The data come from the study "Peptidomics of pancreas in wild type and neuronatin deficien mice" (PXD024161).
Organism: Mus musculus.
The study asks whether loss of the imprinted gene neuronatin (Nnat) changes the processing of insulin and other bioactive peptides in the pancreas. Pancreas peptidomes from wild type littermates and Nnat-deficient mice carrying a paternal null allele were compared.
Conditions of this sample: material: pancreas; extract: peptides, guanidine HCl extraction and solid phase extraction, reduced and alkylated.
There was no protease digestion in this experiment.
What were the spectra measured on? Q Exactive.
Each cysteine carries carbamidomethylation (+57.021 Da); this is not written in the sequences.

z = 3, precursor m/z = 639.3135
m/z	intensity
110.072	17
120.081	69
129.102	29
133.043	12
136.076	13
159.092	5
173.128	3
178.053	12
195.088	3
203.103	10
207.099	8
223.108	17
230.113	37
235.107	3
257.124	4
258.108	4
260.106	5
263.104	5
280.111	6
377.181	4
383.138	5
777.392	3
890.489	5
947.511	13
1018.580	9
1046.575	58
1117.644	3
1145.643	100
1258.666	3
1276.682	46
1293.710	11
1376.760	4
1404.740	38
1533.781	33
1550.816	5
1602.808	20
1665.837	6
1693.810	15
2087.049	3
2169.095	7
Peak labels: 110.072 is imm(H), 120.081 is imm(F), 133.043 is imm(C(cam)), 195.088 is b2, 223.108 is y2, 230.113 is int(QE-28), 258.108 is int(QE), 260.106 is int(MQ), 383.138 is y3, 777.392 is b7, 890.489 is b8, 947.511 is b9, 1018.580 is a10, 1046.575 is b10, 1117.644 is a11, 1145.643 is b11, 1258.666 is b12-18, 1276.682 is b12, 1404.740 is b13, 1533.781 is b14, 1693.810 is b15
Putative IDs:
1. HGSERPIIGVVMQECFG (0.90)
Elemental formula: C82H130N24O25S2
Calculated monoisotopic mass: 1914.9080 Da
Matched intensity: 76%
Bonds covered: 10 of 16
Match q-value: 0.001
Species: Mus musculus
Order taken from the database: H1-G2, S3-I7, F16-G17